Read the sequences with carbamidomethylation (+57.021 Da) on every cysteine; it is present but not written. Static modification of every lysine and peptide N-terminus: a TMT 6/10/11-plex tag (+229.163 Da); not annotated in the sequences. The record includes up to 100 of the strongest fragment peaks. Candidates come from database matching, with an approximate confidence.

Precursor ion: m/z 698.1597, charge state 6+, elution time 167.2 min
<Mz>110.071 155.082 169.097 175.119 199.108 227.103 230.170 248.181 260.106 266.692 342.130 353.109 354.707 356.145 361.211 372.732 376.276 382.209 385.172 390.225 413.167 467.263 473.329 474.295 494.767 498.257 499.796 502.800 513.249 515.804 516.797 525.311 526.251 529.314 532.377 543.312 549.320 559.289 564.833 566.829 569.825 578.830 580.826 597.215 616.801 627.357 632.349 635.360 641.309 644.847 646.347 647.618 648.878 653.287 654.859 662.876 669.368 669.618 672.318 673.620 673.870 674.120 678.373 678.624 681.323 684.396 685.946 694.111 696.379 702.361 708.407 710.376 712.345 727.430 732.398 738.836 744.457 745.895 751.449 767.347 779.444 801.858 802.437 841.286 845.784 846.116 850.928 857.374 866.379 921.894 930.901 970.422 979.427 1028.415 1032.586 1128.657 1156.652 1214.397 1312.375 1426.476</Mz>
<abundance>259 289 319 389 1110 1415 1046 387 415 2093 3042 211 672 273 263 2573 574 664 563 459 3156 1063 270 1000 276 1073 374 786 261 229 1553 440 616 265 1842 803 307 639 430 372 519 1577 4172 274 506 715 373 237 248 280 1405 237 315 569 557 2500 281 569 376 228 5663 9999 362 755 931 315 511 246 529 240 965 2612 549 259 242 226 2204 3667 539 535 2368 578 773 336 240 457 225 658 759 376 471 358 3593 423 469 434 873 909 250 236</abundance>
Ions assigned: 175.119 y1 +R, 532.377 y2 +K, 266.692 y2²⁺, 744.457 y4 +PD, 372.732 y4²⁺, 494.767 y6²⁺ +ED, 559.289 y7²⁺ +E, 616.801 y8²⁺ +D, 681.323 y9²⁺ +E, 738.836 y10²⁺ +D, 767.347 y11²⁺ +G, 1028.415 y15²⁺, 685.946 y15³⁺, 361.211 b1 +M, 474.295 b2 +L, 708.407 b4 +PH, 354.707 b4²⁺, 779.444 b5 +A, 390.225 b5²⁺, 467.263 b7²⁺ +PG, 1032.586 b8 +V, 516.797 b8²⁺, 580.826 b9²⁺ +Q, 646.347 b10²⁺ +M, 710.376 b11²⁺ +Q, 745.895 b12²⁺ +A, 802.437 b13²⁺ +I, 727.430 y4-NH3, 672.318 y9-H2O²⁺, 801.858 y12-H3PO4²⁺, 866.379 y13-H3PO4²⁺, 930.901 y14-H3PO4²⁺, 979.427 y15-H3PO4²⁺, 751.449 a5, 155.082 internal PG, 169.097 internal AP, 199.108 internal PE-CO, 227.103 internal PE, 260.106 internal QM, 342.130 internal PED, 356.145 internal PEE, 382.209 internal PGVQ, 413.167 internal PEDA, 513.249 internal PGVQM, 526.251 internal PEDAI, 641.309 internal PGVQMQ, 110.071 imm. H, 230.170 cleaved tag
Best match: MLPHAPGVQMQAIPEDAIPEES(ph)GDEDEEDPDKR
ID confidence: confident
Formula: C168[13C]8H278N43[15N]2O66PS2 | Precursor error: -0.6 ppm | Bonds covered: 21 of 32 | Source protein: Histone deacetylase 1 (Hdac1, O09106) | Organism: Mus musculus | Precursor neutral mass: 4182.915 Da | Residues the ladder does not order: P3-H4, P6-G7, P14-I18, P19-S22, E28-D29, P30-D31

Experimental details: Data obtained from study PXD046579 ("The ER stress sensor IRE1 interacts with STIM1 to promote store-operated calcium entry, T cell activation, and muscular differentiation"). The sample derives from Mus musculus. The sample: strain: mouse embryonic fibroblasts; material: cells; medium: 25 mM glucose medium; extract: Fe-NTA phosphopeptide enrichment; mixed genotypes: IRE1 knockout and IRE1 knockout with IRE1-HA re-expression. Protease for the digest: trypsin. These are HCD spectra acquired on Orbitrap Fusion Lumos.